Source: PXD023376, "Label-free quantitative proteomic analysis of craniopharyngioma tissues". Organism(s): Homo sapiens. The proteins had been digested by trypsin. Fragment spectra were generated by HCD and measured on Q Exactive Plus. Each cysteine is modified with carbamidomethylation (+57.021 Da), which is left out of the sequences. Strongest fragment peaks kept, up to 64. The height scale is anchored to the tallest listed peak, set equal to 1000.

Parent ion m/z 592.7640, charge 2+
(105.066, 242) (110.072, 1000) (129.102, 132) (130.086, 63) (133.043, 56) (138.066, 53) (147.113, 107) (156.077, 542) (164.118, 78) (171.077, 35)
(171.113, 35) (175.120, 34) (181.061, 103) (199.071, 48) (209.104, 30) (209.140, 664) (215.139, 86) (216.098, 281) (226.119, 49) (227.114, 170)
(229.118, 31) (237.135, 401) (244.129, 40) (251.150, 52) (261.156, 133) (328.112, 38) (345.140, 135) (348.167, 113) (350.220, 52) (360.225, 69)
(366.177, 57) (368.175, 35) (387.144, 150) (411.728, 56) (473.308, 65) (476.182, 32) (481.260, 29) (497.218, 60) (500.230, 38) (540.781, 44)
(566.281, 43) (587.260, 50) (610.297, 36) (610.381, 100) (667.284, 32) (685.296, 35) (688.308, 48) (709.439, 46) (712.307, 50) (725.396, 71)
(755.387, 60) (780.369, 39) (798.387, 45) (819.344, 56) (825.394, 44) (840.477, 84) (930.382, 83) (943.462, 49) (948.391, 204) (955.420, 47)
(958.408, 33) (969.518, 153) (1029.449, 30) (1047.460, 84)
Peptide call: HVEMTSLCAH [99%]
Monoisotopic mass: 1183.5114 Da | Precursor error: +1.7 ppm | Matched intensity: 59% | Bond coverage: 9 of 9 | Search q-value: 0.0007 | Protein: Collagen alpha-1(XIV) chain (COL14A1, Q05707) | Specificity: one end was not made by the enzyme
Labelled peaks: immonium H (110.072) | immonium C(cam) (133.043) | y1-H2O (138.066) | y1 (156.077) | y2-H2O (209.104) | a2 (209.140) | y2 (227.114) | internal VE (229.118) | b2 (237.135) | b3-H2O (348.167) | b3 (366.177) | y3 (387.144) | b4 (497.218) | y4 (500.230) | y5 (587.260) | b6-H2O (667.284) | b6 (685.296) | y6 (688.308) | b7-H2O (780.369) | b7 (798.387) | y7 (819.344) | y8-H2O (930.382) | y8 (948.391) | b8 (958.408) | b9 (1029.449) | y9 (1047.460)